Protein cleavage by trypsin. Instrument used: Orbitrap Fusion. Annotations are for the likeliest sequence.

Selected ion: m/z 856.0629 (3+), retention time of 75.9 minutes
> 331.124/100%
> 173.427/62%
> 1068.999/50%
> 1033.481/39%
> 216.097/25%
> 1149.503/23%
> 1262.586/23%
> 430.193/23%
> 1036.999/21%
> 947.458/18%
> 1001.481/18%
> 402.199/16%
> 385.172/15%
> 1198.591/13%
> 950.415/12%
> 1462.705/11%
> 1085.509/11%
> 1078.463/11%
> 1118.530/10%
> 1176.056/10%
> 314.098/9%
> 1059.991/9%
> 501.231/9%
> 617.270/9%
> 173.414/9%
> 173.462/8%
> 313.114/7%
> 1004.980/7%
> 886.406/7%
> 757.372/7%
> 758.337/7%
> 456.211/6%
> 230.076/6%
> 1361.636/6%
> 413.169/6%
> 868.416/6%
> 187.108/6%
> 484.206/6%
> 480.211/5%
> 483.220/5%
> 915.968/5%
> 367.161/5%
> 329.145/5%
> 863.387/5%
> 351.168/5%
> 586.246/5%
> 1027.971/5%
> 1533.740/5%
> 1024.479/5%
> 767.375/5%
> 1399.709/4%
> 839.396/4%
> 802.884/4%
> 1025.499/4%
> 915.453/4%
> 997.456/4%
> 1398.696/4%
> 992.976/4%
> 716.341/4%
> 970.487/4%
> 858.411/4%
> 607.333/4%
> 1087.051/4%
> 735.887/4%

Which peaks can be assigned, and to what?
b2 216.097
ND internal 230.076
b3-H2O 313.114
b3-NH3 314.098
NDV internal 329.145
b3 331.124
y3 351.168
a4 402.199
b4-NH3 413.169
b4 430.193
y4 480.211
b5-H2O 483.220
b5-NH3 484.206
b5 501.231
y5 617.270
y6 716.341
y14^2+ 767.375
y7 863.387
y16^2+ 868.416
y8-CH4SO 886.406
y18-CH4SO^2+ 915.453
y18^2+ 947.458
y8 950.415
y20-CH4SO^2+ 1001.481
y19^2+ 1004.980
y20-H2O^2+ 1024.479
y20^2+ 1033.481
y21-CH4SO^2+ 1036.999
y21-H2O^2+ 1059.991
y21^2+ 1068.999
y9 1078.463
y10-CH4SO 1085.509
y22^2+ 1118.530
y10 1149.503
y23^2+ 1176.056
y11-CH4SO 1198.591
y11 1262.586
y13-CH4SO 1398.696
y13-CH4SO isotope 1399.709
y13 1462.705
y14 1533.740

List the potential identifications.
TNDVAGDGTTTATVLAQSM[+15.9949]VHEGM[+15.9949]K (secure)

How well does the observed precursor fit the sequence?
Calculated m/z: 856.0635; error: -0.7 ppm.

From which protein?
Chaperonin GroEL (groL, C0CXN0, [Clostridium] asparagiforme), residues 80 to 104.

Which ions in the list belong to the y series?
y3, y4, y5, y6, y7, y8, y9, y10, y11, y13, y14, y16, y18, y19, y20, y21, y22 and y23.

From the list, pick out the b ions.
b2, b3, b4 and b5.